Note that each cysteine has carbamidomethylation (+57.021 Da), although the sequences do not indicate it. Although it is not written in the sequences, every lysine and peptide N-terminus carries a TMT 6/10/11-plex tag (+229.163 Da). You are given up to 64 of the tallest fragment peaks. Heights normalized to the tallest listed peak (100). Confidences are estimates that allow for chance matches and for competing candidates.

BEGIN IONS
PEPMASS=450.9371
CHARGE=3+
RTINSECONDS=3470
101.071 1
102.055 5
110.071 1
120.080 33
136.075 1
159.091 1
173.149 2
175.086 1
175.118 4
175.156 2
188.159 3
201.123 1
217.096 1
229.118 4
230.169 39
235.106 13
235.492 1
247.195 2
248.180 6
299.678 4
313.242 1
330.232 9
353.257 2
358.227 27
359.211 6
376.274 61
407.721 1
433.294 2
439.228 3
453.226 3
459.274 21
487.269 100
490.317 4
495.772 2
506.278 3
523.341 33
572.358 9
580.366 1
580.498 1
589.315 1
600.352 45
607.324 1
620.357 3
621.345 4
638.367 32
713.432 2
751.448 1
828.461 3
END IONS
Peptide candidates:
* QELIDFK (50%)
* QELLDFK (50%)
Precursor neutral mass: 1349.789 Da
Fragment ions under the best match:
| m/z | ion |
|---|---|
| 101.071 | imm Q |
| 102.055 | imm E |
| 120.080 | imm F |
| 201.123 | ID-CO internal |
| 229.118 | ID internal |
| 230.169 | tag ion |
| 330.232 | a1 |
| 358.227 | b1 |
| 376.274 | y1 |
| 459.274 | a2 |
| 487.269 | b2 |
| 523.341 | y2 |
| 572.358 | a3 |
| 600.352 | b3 |
| 620.357 | y3-H2O |
| 621.345 | y3-NH3 |
| 638.367 | y3 |
| 713.432 | b4 |
| 751.448 | y4 |
| 828.461 | b5 |

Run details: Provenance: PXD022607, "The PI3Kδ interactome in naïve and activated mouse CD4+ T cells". Species: Mus musculus. Conditions of this sample: material: CD4+ T cell blasts; extract: streptavidin affinity purification; mixed: p110δ-AviTag vs control pull-down, unstimulated vs TCR-stimulated. Digested with trypsin. Acquisition: HCD on Q Exactive Plus.